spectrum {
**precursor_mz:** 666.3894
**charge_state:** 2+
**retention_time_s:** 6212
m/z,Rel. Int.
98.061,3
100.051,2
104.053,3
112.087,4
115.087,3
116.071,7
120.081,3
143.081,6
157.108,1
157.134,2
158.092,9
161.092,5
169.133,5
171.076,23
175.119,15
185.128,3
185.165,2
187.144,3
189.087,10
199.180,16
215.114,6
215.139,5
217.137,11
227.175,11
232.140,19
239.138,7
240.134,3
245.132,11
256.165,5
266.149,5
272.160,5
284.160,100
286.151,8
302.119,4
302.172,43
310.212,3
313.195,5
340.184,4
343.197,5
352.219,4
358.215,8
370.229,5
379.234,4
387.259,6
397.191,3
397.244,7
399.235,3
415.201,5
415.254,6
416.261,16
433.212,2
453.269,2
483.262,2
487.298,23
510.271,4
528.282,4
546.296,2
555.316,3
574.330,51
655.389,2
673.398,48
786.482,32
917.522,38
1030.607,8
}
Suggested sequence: STLIMLVSALAGR - confident
Mods: none | Chemical formula: C58H106N16O17S | Error: -0.0 ppm | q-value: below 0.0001 | Protein match: S-adenosylmethionine:tRNA ribosyltransferase-isomerase (queA, A0A0B6AWG2) | Residues: 303-315 | Species: Priestia megaterium | Measured neutral mass: 1330.764 Da
Peak annotations: M immonium = 104.05; R-NH3 immonium = 112.09; y1-H2O = 157.11; AL-CO internal = 157.13; y1-NH3 = 158.09; a2 = 161.09; b2-H2O = 171.08; y1 = 175.12; AL internal = 185.13; TL-CO internal = 187.14; b2 = 189.09; LI-CO internal = 199.18; y2-NH3 = 215.11; TL internal = 215.14; IM-CO internal = 217.14; LI internal = 227.18; y2 = 232.14; IM internal = 245.13; ALA internal = 256.17; SAL internal = 272.16; b3-H2O = 284.16; y3-NH3 = 286.15; b3 = 302.17; SALA internal = 343.20; LIM internal = 358.22; a4 = 387.26; b4-H2O = 397.24; y4-NH3 = 399.24; b4 = 415.25; y4 = 416.26; y5 = 487.30; b5-H2O = 528.28; b5 = 546.30; y6 = 574.33; y7-H2O = 655.39; y7 = 673.40; y8 = 786.48; y9 = 917.52; y10 = 1030.61

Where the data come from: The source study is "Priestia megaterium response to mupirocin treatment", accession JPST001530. The sample originates from Priestia megaterium NBRC 15308 = ATCC 14581. Conditions of this sample: strain: NBRC 15308 (ATCC 14581). Proteolysis: trypsin. MS instrument: Q Exactive.